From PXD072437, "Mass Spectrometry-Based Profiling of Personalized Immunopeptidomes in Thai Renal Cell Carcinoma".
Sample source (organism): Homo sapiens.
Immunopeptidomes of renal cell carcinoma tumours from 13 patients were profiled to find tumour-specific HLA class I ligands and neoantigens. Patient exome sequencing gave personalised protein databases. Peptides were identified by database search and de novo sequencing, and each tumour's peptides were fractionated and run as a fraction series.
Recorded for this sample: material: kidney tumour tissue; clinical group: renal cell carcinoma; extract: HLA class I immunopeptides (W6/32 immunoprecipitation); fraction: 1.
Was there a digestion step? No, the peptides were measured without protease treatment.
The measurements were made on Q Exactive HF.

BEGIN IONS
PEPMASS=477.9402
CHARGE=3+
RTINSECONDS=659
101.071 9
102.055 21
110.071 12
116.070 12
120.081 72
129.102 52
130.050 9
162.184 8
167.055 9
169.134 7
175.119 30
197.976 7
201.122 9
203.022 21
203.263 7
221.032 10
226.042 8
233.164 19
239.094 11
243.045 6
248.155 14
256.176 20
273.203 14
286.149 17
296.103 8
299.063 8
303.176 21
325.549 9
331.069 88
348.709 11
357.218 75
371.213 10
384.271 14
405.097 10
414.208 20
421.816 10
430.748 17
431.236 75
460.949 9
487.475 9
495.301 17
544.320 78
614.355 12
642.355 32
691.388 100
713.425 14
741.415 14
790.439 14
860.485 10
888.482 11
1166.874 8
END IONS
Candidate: RVKEEVFIQQR
Estimated confidence: 99%
Theoretical neutral mass: 1430.7994 Da | Share of listed intensity explained: 53% | Protein: von Willebrand factor (VWF, P04275) | Position in protein: 2535-2545 | Taxon: Homo sapiens
Fragment ions: 101.071: immonium Q; 102.055: immonium E; 120.081: b2-NH3^2; 175.119: y1; 248.155: b4-H2O^2; 256.176: b2; 286.149: y2-NH3; 303.176: y2; 371.213: b6^2; 384.271: b3; 414.208: y3-NH3; 431.236: y3; 495.301: b4-H2O; 544.320: y4; 642.355: b5; 691.388: y5; 713.425: a6; 741.415: b6; 888.482: b7